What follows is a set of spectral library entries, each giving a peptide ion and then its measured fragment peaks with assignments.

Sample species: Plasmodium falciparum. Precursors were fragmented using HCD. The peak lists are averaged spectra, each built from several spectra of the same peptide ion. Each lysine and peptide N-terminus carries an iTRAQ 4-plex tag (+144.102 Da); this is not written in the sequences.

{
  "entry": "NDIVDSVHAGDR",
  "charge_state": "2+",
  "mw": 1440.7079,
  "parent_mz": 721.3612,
  "mzs": [1297.613, 1296.693, 1280.586, 1183.583, 1068.548, 1046.565, 955.464, 947.496, 887.464, 869.453, 856.396, 818.453, 788.395, 770.385, 741.367, 712.852, 712.356, 705.371, 701.362, 688.879, 654.336, 623.367, 592.317, 591.328, 590.275, 586.336, 555.266, 538.232, 512.766, 495.233, 491.206, 487.266, 477.283, 473.287, 459.272, 418.206, 404.300, 395.254, 388.270, 381.153, 374.216, 374.182, 357.155, 348.238, 347.169, 302.195, 291.216, 259.154, 258.194, 246.158, 237.136, 231.158, 228.183, 209.141, 209.104, 175.120, 158.093, 147.113, 145.114, 145.109, 136.076, 129.103, 110.072, 101.088],
  "intensities": [3751, 457, 642, 1901, 2643, 1201, 4450, 1913, 502, 961, 3536, 956, 866, 927, 6366, 953, 858, 1336, 2322, 909, 697, 852, 792, 543, 558, 1216, 1794, 497, 453, 686, 745, 4160, 543, 780, 973, 1439, 495, 1098, 485, 565, 605, 10000, 632, 1861, 829, 550, 3782, 2122, 590, 592, 821, 543, 559, 809, 619, 4834, 476, 604, 540, 3240, 726, 837, 4160, 504],
  "ann": ["", "", "", "y11", "y10", "", "y9", "", "b7", "b7-H2O", "y8", "", "b6", "b6-H2O", "y7", "precursor-NH3++", "precursor-H2O++", "", "b5", "", "y6", "", "", "", "", "b4", "y5", "", "b8++", "", "", "b3", "", "", "a3", "y4", "", "", "", "int. HAGD", "", "b2", "b2-NH3", "", "y3", "", "", "b1", "", "", "int. VH", "a1", "", "int. VH-CO", "int. HA", "y1", "y1-NH3", "", "", "cleaved tag", "", "", "immonium H", ""]
}
Assignment confidence: firm

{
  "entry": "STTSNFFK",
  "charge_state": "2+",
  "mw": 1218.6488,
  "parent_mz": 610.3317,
  "mzs": [1075.561, 1074.548, 1058.539, 1057.548, 988.528, 901.487, 887.480, 786.432, 782.386, 773.432, 754.392, 699.400, 674.363, 635.316, 628.383, 617.305, 601.825, 601.329, 598.384, 592.326, 588.322, 585.356, 521.272, 503.276, 503.269, 485.251, 461.323, 458.313, 452.230, 438.286, 434.241, 416.230, 406.243, 405.260, 390.213, 384.703, 372.202, 362.254, 345.228, 333.191, 329.187, 305.196, 301.201, 291.217, 274.189, 272.173, 258.194, 232.142, 228.183, 204.146, 202.083, 201.124, 186.125, 175.120, 173.129, 163.119, 147.113, 145.109, 136.076, 130.087, 129.103, 110.072, 102.055, 101.071],
  "intensities": [5616, 1045, 765, 640, 1890, 430, 1659, 2508, 1450, 567, 686, 1591, 720, 2368, 443, 822, 1337, 1116, 500, 932, 789, 2531, 531, 550, 538, 472, 1008, 878, 473, 5607, 696, 909, 449, 403, 642, 1064, 566, 1854, 446, 1038, 767, 406, 426, 10000, 528, 526, 421, 2973, 909, 1708, 619, 435, 1003, 1384, 472, 788, 643, 5792, 756, 472, 1185, 2962, 513, 649],
  "ann": ["", "", "", "", "y7", "", "y6", "y5", "b6", "", "a6", "y4", "", "b5", "", "b5-H2O", "precursor-NH3++", "precursor-H2O++", "", "", "", "y3", "b4", "", "", "", "", "", "", "y2", "b3", "b3-H2O", "a3", "", "", "", "", "", "", "b2", "", "a2", "", "y1", "y1-NH3", "", "", "b1", "", "a1", "int. SN", "", "", "", "", "", "", "cleaved tag", "", "", "", "", "", ""]
}
Assignment confidence: firm

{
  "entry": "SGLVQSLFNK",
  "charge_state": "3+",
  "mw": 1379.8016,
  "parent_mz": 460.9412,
  "mzs": [752.446, 747.419, 716.408, 708.370, 698.399, 665.413, 646.371, 637.334, 634.333, 629.376, 618.398, 607.358, 565.312, 559.322, 552.328, 549.302, 547.302, 535.303, 534.302, 531.291, 519.307, 518.344, 517.288, 508.290, 506.309, 503.370, 501.317, 480.295, 478.280, 473.322, 450.284, 422.257, 420.256, 419.275, 416.227, 405.259, 404.300, 402.248, 401.268, 388.232, 374.253, 372.236, 365.195, 359.030, 349.703, 308.174, 301.200, 291.216, 289.164, 258.193, 246.194, 232.141, 228.183, 198.088, 187.109, 181.061, 175.119, 173.129, 145.109, 136.076, 129.103, 110.072, 102.055, 101.071],
  "intensities": [589, 377, 1165, 331, 1923, 506, 345, 627, 2468, 1708, 334, 731, 885, 997, 4802, 471, 1805, 718, 576, 514, 356, 754, 477, 1392, 361, 523, 5063, 515, 945, 1061, 350, 838, 575, 764, 534, 4375, 2318, 10000, 463, 1614, 2800, 406, 989, 626, 680, 491, 711, 8921, 769, 472, 497, 455, 789, 746, 395, 384, 480, 674, 2314, 1196, 355, 944, 358, 1151],
  "ann": ["y5", "", "b6", "", "b6-H2O", "y4", "", "", "", "b5", "", "", "", "", "y3", "", "", "y3-NH3", "", "", "", "", "", "", "", "", "b4", "", "", "a4", "", "", "", "", "", "y2", "", "b3", "", "y2-NH3", "a3", "", "", "", "", "", "", "y1", "b2", "", "", "b1", "", "", "", "", "", "", "cleaved tag", "", "", "", "", "immonium Q"]
}
Assignment confidence: firm